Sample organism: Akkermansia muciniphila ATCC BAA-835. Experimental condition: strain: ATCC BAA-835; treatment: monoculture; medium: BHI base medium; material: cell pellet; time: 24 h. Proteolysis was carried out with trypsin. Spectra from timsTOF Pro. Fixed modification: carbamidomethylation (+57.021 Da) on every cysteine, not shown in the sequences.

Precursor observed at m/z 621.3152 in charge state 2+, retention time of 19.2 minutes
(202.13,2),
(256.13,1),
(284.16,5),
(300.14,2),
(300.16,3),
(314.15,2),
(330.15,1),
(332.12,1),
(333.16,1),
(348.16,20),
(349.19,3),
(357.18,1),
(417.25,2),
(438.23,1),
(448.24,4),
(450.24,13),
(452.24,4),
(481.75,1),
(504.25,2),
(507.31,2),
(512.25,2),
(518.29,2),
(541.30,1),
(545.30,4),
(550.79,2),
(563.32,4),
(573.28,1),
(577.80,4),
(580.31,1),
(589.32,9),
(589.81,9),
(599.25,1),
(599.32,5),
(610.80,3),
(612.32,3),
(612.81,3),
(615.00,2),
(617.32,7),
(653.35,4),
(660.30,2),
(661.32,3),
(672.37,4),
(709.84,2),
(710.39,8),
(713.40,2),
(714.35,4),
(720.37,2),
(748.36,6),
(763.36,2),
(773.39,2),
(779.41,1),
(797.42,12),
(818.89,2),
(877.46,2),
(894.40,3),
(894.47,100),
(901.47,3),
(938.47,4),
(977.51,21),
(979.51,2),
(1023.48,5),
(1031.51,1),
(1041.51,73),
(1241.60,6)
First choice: SLM(+15.99)PSFITAMK (prob. 0.99)
Elemental formula: C55H92N12O16S2 | Monoisotopic mass: 1240.6196 Da | Error: -3.0 ppm | Share of listed intensity explained: 72% | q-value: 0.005 | Protein match: Catalase (Amuc_2070, B2UPA8) | Location: 725-735 | Measured neutral mass: 1240.616 Da | Residues the ladder does not order: A9-K11
Peak labels:
- y3, 349.19
- y4, 450.24
- y5, 563.32
- y6, 710.39
- y7, 797.42
- y8, 894.47
- y9, 1041.51
- y10 2+, 577.80
- b3, 348.16
- y7-H2O, 779.41
- y9-CH4SO, 977.51
- y9-H2O 2+, 512.25
- b3-CH4SO, 284.16
- b3-H2O, 330.15
- precursor-CH4SO 2+, 589.32
- precursor-NH3 2+, 612.81
- int. PSFITA, 617.32
- precursor-CH4SO 2+ isotope, 589.81